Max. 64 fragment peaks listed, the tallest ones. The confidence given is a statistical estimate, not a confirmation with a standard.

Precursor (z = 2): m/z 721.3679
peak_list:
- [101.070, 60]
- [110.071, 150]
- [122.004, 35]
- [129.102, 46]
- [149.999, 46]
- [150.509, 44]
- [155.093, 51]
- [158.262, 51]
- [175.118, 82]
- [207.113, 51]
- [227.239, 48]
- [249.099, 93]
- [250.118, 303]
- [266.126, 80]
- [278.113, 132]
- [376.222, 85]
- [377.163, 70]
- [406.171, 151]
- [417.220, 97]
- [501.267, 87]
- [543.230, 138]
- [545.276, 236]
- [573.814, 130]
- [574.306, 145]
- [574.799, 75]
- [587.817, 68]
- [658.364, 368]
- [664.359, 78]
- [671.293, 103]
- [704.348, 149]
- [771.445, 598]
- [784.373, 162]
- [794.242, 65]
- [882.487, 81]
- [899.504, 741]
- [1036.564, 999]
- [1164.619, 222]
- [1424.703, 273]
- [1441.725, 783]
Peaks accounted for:
  175.118 y1+
  417.220 y3+
  545.276 y4+
  658.364 y5+
  771.445 y6+
  899.504 y7+
  1036.564 y8+
  1164.619 y9+
  278.113 b2+
  406.171 b3+
  543.230 b4+
  671.293 b5+
  784.373 b6+
  574.306 y9-NH3++
  250.118 a2+
  1441.725 p+
  266.126 int QH
  101.070 immonium Q
  110.071 immonium H
Top hit: NYQHQLLQQNR
Est. probability: 99%
Modifications: none
Mass error: -0.7 ppm
Measured neutral mass: 1440.721 Da

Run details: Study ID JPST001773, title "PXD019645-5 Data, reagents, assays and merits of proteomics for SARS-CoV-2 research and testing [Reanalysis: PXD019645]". Cleavage enzyme: trypsin. Analysis was carried out on Orbitrap Fusion Lumos.